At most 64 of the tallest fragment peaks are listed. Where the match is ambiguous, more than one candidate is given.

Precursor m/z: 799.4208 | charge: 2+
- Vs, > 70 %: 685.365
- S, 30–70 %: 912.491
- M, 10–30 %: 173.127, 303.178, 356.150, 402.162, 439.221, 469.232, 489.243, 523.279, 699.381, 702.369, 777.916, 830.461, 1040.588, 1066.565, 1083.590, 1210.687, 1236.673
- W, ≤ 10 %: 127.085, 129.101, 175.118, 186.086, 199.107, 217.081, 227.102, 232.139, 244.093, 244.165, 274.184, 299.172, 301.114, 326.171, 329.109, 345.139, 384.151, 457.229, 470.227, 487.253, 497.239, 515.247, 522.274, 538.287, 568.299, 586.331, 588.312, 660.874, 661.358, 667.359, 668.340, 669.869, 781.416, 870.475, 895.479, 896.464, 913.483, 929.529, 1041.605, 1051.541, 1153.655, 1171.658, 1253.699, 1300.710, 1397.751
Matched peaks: 175.12 (y1 +R) | 232.14 (y2 +G) | 303.18 (y3 +A) | 489.24 (y5 +GE) | 588.31 (y6 +V) | 685.37 (y7 +P) | 912.49 (y9 +NL) | 1083.59 (y10 +K[Carbamyl]) | 1253.70 (y12 +GI) | 217.08 (b2 +TD) | 345.14 (b3 +Q) | 402.16 (b4 +G) | 515.25 (b5 +I) | 913.48 (b8 +K[Carbamyl]NL) | 667.36 (y7-18) | 781.42 (y8-17) | 1066.57 (y10-17) | 1236.67 (y12-17) | 384.15 (b4-18) | 497.24 (b5-18) | 668.34 (b6-18) | 487.25 (a5) | 186.09 (internal-QG) | 244.09 (internal-DQ) | 299.17 (internal-QGI) | 301.11 (internal-DQG)
Likeliest peptide: TDQGIK[Carbamyl]NLPVGEAGR - fairly confident
Modified residues: carbamylation on K6; Molecular formula: C66H112N22O24; Calculated monoisotopic mass: 1596.8220 Da; Explained intensity: 55%; Cleavages seen: 11 of 14; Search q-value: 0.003; Source protein: Catalase (Cat, P24270); Position in protein: 238-252; Protein's organism: Mus musculus; Measured neutral mass: 1596.827 Da; Residues the ladder does not order: T1-D2, N7-L8, G11-E12

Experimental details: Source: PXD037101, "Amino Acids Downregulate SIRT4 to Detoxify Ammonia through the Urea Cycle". Organism(s): Mus musculus. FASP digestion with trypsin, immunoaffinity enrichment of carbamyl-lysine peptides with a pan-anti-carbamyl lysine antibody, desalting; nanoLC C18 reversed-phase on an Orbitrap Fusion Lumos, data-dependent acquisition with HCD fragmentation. For digestion, trypsin was used. Spectra from Orbitrap Fusion Lumos, fragmentation method HCD.